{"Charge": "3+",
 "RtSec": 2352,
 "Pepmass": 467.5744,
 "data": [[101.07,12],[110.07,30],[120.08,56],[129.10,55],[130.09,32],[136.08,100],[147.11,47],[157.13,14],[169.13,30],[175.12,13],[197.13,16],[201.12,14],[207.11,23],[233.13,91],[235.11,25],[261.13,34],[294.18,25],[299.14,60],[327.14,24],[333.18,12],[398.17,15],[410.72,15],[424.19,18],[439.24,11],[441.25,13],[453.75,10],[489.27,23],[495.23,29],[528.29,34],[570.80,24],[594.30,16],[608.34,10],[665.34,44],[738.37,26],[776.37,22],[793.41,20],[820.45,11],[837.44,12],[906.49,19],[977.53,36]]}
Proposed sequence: PYYALQHSFFK
Assignment confidence: 99%
Alternative assignments: none found
Elemental formula: C70H93N15O16 | Calculated monoisotopic mass: 1399.6925 Da | Explained intensity: 83% | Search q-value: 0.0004 | Precursor neutral mass: 1399.701 Da | Termini: one end was not made by the enzyme | Residues whose order the peaks leave open: P1-Y2
Assigned peaks: imm Q at 101.07, imm H at 110.07, imm F at 120.08, y1-H2O+ at 129.10, y1-NH3+ at 130.09, imm Y at 136.08, y1+ at 147.11, YA-CO internal at 207.11, a2+ at 233.13, YA internal at 235.11, b2+ at 261.13, y2+ at 294.18, YY-CO internal at 299.14, YY internal at 327.14, y5++ at 333.18, YYA internal at 398.17, b3+ at 424.19, y3+ at 441.25, y7++ at 453.75, y8++ at 489.27, b4+ at 495.23, y4+ at 528.29, y9++ at 570.80, y5+ at 665.34, y6-NH3+ at 776.37, y6+ at 793.41, y7+ at 906.49, y8+ at 977.53

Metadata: Sample conditions: run type: standard; material: synthetic tryptic peptide pool. Spectra were recorded on Orbitrap Fusion ETD using HCD fragmentation. These are synthetic peptides, not a digest.